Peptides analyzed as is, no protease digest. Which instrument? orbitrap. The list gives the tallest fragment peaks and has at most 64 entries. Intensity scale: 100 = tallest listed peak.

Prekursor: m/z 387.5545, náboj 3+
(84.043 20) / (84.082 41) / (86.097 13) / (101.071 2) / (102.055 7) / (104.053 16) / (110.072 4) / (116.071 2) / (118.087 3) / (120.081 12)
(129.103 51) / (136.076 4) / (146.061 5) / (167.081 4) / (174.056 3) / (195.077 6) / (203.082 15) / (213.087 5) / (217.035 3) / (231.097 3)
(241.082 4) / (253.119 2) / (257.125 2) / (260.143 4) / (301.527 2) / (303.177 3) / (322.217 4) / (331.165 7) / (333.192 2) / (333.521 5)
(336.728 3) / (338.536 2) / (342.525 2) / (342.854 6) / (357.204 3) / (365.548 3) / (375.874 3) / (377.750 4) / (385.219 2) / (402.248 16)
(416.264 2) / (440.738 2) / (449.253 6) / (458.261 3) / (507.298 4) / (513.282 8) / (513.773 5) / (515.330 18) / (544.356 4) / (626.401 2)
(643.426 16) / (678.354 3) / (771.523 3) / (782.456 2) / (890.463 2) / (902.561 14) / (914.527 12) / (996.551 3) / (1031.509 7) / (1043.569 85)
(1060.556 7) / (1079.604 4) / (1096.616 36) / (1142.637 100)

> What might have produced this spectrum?
EEMKKIRQV - 99%

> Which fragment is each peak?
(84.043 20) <E-H2O immonium> / (84.082 41) <K-NH3 immonium> / (86.097 13) <L/I immonium> / (101.071 2) <Q immonium> / (102.055 7) <a1> / (104.053 16) <M immonium> / (110.072 4) <?> / (116.071 2) <?> / (118.087 3) <y1> / (120.081 12) <?>
(129.103 51) <?> / (136.076 4) <?> / (146.061 5) <?> / (167.081 4) <?> / (174.056 3) <?> / (195.077 6) <?> / (203.082 15) <?> / (213.087 5) <?> / (217.035 3) <?> / (231.097 3) <a2>
(241.082 4) <b2-H2O> / (253.119 2) <?> / (257.125 2) <?> / (260.143 4) <?> / (301.527 2) <y7^3> / (303.177 3) <?> / (322.217 4) <y5^2> / (331.165 7) <?> / (333.192 2) <?> / (333.521 5) <?>
(336.728 3) <?> / (338.536 2) <?> / (342.525 2) <?> / (342.854 6) <?> / (357.204 3) <?> / (365.548 3) <?> / (375.874 3) <?> / (377.750 4) <y6-NH3^2> / (385.219 2) <y3-NH3> / (402.248 16) <y3>
(416.264 2) <?> / (440.738 2) <?> / (449.253 6) <b7-H2O^2> / (458.261 3) <b7^2> / (507.298 4) <y8-H2O^2> / (513.282 8) <b8-H2O^2> / (513.773 5) <b8-NH3^2> / (515.330 18) <y4> / (544.356 4) <?> / (626.401 2) <y5-NH3>
(643.426 16) <y5> / (678.354 3) <?> / (771.523 3) <y6> / (782.456 2) <?> / (890.463 2) <?> / (902.561 14) <y7> / (914.527 12) <?> / (996.551 3) <?> / (1031.509 7) <?> / (1043.569 85) <b8>
(1060.556 7) <?> / (1079.604 4) <?> / (1096.616 36) <?> / (1142.637 100) <?>